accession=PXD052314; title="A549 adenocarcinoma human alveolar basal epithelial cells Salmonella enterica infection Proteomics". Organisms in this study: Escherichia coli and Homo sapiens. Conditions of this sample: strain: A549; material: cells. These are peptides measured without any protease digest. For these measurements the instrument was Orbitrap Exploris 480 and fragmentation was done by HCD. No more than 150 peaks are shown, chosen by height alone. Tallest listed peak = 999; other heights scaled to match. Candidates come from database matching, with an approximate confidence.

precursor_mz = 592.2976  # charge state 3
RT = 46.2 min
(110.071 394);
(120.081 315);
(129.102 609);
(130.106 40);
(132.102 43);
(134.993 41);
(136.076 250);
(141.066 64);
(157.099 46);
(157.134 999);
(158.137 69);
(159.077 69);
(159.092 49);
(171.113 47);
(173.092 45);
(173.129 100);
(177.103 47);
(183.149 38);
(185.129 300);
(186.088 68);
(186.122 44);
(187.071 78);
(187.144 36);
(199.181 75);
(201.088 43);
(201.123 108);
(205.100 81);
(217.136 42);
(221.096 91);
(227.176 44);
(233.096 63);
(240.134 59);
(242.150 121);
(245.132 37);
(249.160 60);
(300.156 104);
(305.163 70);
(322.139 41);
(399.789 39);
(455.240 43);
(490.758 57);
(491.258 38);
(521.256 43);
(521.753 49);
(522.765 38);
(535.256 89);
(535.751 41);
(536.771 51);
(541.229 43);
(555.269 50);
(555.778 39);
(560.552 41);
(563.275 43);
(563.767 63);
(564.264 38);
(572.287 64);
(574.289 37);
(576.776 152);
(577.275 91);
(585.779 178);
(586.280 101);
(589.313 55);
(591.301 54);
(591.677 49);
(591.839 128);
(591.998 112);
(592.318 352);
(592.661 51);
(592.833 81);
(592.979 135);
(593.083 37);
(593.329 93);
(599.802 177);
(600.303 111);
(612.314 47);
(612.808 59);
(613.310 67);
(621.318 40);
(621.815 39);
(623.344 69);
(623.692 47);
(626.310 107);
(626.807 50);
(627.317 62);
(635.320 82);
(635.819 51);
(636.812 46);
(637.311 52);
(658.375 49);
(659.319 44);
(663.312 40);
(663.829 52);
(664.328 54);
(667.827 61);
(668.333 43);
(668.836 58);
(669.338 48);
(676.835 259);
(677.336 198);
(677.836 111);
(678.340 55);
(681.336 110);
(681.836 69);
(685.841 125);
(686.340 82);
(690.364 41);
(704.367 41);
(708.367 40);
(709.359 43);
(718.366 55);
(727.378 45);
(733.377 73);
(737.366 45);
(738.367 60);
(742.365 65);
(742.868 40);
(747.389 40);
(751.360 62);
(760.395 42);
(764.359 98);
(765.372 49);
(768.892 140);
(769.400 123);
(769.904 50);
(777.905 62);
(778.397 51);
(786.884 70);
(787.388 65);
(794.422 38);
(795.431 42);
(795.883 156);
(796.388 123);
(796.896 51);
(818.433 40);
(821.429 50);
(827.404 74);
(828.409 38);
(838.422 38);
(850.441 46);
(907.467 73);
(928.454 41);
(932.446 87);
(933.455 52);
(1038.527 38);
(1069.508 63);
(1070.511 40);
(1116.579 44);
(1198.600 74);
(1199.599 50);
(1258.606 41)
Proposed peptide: ALGAGFSDKTPAHTVTMA
Estimated probability: 90%
Modified residues: none | Theoretical neutral mass: 1773.8720 Da | Intensity explained: 29% | Bond coverage: 8 of 17 | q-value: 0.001 | Protein match: Trifunctional enzyme subunit beta, mitochondrial (HADHB, P55084) | Species: Homo sapiens | Neutral mass: 1773.871 Da | Stretches of unproven order: A1-L2, A4-F6, S7-K9, P11-A12, H13-V15, M17-A18
Ion assignments: imm(H) (110.071) | imm(F) (120.081) | a2 (157.134) | a2 isotope (158.137) | b2 (185.129) | int. GAG (186.088) | y2 (221.096) | b3 (242.150) | y3 (322.139) | y6 (659.319) | b15-H2O++ (718.366) | b15++ (727.378) | b16-H2O++ (768.892) | b16-H2O++ isotope (769.400) | b16-H2O++ 2nd isotope (769.904) | b16++ (777.905) | y16-H2O++ (786.884) | y16-H2O++ isotope (787.388) | y16++ (795.883) | y16++ isotope (796.388) | y16++ 2nd isotope (796.896) | y8 (827.404) | y8 isotope (828.409) | y9 (928.454) | y10-H2O (1038.527) | b12 (1116.579) | y12 (1258.606)